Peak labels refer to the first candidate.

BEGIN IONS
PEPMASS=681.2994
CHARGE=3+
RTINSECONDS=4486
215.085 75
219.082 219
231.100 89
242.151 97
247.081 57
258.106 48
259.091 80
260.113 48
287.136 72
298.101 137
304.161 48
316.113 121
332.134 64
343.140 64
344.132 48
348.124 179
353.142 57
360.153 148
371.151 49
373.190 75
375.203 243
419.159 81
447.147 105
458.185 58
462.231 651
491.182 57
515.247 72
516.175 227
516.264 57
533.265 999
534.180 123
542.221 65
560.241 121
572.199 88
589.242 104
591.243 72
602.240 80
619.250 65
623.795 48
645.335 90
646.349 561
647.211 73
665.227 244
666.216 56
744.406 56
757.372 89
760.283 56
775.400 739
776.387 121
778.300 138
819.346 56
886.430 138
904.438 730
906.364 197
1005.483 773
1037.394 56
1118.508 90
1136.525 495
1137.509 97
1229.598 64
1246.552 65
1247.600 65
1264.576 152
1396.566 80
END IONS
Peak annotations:
  304.161 y2 +ER
  375.203 y3 +A
  462.231 y4 +S
  533.265 y5 +A
  646.349 y6 +L
  775.400 y7 +E
  904.438 y8 +E
  1005.483 y9 +T
  1136.525 y10 +M
  1264.576 y11 +Q
  219.082 b2 +SM
  348.124 b3 +E
  419.159 b4 +A
  534.180 b5 +D
  665.227 b6 +M
  778.300 b7 +I
  906.364 b8 +Q
  1037.394 b9 +M
  1396.566 b12 +TEE
  287.136 y2-NH3
  515.247 y5-H2O
  757.372 y7-H2O
  886.430 y8-H2O
  1118.508 y10-H2O
  1246.552 y11-H2O
  623.795 y11-H2O 2+
  516.175 b5-H2O
  647.211 b6-H2O
  231.100 internal TE
  242.151 internal IQ
  259.091 internal EE
  298.101 internal EAD-H2O
  316.113 internal EAD
  373.190 internal MIQ
  491.182 internal MTEE
Plausible peptides: {"SMEADMIQMTEELASAER": "very strong"}
PTMs: none | Calculated mass: 2040.8802 Da | Precursor mass error: -1.9 ppm | Share of listed intensity explained: 79% | Bonds covered: 15 of 17 | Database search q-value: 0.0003 | Precursor neutral mass: 2040.876 Da | Order not fixed by the main ion series: S1-M2, E17-R18

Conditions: Organism of origin: Oncorhynchus mykiss. Conditions of this sample: material: posterior intestinal mucosa; treatment: Yersinia ruckeri biotype 2 (A7959-11) bath exposure; time: 3 days post exposure; extract: FASP tryptic digest. For digestion, trypsin was used. Run on TripleTOF 5600.